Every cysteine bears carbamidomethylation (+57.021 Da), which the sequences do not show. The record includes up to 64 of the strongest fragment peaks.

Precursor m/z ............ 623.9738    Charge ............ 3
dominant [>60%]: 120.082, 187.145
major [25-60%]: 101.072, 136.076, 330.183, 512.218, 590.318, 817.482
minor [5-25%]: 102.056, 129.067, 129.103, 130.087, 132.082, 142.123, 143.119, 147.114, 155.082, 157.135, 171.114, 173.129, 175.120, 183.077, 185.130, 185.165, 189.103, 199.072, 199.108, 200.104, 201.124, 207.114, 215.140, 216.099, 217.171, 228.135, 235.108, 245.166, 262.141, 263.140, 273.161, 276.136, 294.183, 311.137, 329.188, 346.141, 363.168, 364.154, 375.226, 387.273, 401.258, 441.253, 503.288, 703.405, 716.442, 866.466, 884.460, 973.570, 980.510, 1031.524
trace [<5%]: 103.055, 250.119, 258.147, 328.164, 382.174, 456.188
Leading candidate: (+42.01)-SSFQAQAQNYLSQIDK [confident, 99%]
Elemental formula: C81H124N22O29
Precursor mass error: +4.9 ppm
Bonds covered: 9 of 15
Source protein: Protein YOP1 (CAALFM_C208160CA, A0A1D8PI76)
Position in protein: 2-17
Species: Candida albicans
Observed mass: 1868.900 Da
Order not shown by the fragments: S1-F3, Q4-Q8
Labelled peaks: {"imm Q": 101.072, "a1": 102.056, "imm F": 120.082, "y1-H2O": 129.103, "y1-NH3": 130.087, "imm Y": 136.076, "y1": 147.114, "b2-H2O": 199.072, "y2": 262.141, "int QAQ": 328.164, "b3-H2O": 346.141, "int SFQ": 363.168, "b3": 364.154, "y3": 375.226, "y4": 503.288, "y5": 590.318, "y6": 703.405, "y7": 866.466, "y8": 980.510}

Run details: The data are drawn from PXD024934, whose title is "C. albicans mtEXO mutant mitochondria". The material is from Candida albicans. The sample: material: isolated mitochondria; extract: FASP trypsin digest. The proteins underwent trypsin digestion. Peptides were fragmented with HCD and the spectra were recorded on LTQ Orbitrap Elite.